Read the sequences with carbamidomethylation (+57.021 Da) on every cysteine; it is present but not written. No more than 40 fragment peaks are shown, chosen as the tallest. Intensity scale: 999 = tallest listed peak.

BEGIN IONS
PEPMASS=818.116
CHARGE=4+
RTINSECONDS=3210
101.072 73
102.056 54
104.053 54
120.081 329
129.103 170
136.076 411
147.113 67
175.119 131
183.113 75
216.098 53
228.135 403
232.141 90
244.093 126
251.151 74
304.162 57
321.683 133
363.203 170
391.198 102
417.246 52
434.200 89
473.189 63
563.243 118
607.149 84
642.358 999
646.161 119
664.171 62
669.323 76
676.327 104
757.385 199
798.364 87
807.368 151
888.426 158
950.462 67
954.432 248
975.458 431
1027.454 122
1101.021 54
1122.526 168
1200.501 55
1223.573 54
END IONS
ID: AGVYPEKDQAENEDGAQENTFSMDPQLER picked at isotope +1
Chance of being right: 90%
Molecular formula: C136H206N38O54S; Calculated mass: 3267.4262 Da; Explained intensity: 69%; Bond coverage: 11 of 28; From protein: Dynamin-2 (DNM2, P50570); Protein positions: 623-651; Measured neutral mass: 3268.435 Da (M+1 peak)
Annotation: [(101.072, "a2"), (102.056, "E immonium"), (104.053, "M immonium"), (120.081, "F immonium"), (136.076, "Y immonium"), (175.119, "y1"), (216.098, "NT internal"), (228.135, "b3"), (244.093, "DQ internal"), (304.162, "y2"), (321.683, "y5(2+)"), (363.203, "a4"), (391.198, "b4"), (417.246, "y3"), (642.358, "y5"), (669.323, "PEKDQA internal"), (757.385, "y6"), (888.426, "y7"), (975.458, "y8"), (1122.526, "y9"), (1223.573, "y10")]

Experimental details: Source organism: Homo sapiens. Sample details: material: kidney tissue; method: LC-MS/MS, Q Exactive HF. Digestion enzyme: trypsin. For these spectra the fragmentation method was HCD.